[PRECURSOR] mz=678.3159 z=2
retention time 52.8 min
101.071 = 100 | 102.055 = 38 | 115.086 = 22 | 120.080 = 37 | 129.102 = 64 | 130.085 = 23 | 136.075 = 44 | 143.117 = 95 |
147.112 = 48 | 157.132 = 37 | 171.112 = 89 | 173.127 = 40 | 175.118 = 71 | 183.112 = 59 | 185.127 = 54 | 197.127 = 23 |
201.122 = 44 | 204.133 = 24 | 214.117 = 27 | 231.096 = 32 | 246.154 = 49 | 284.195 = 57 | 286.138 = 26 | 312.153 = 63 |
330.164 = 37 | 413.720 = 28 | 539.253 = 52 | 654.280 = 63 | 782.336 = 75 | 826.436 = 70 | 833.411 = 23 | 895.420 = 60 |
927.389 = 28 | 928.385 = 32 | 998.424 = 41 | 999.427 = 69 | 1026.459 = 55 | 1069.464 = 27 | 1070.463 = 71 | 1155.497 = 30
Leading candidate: VTEMLQDSYGGR (confidence 0.99)
Formula: C56H90N16O21S; Calculated monoisotopic mass: 1354.6187 Da; Share of listed intensity explained: 43%; Bond coverage: 7 of 11; Source protein: Protein misato homolog 1 (MSTO1, A0A671Z347); Precursor neutral mass: 1354.617 Da; Residues whose order the peaks leave open: V1-T2, S8-G11
Peak annotations: 101.071: imm. Q; 102.055: imm. E; 136.075: imm. Y; 173.127: a2; 175.118: y1; 183.112: b2-H2O; 201.122: b2; 312.153: b3-H2O; 330.164: b3; 539.253: y5; 654.280: y6; 782.336: y7; 895.420: y8; 1026.459: y9; 1155.497: y10

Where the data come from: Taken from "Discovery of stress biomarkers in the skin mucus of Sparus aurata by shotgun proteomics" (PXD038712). The sample is from Sparus aurata. Conditions of this sample: material: skin mucus; treatment: hypoxia. Protease: trypsin. MS used: Q Exactive.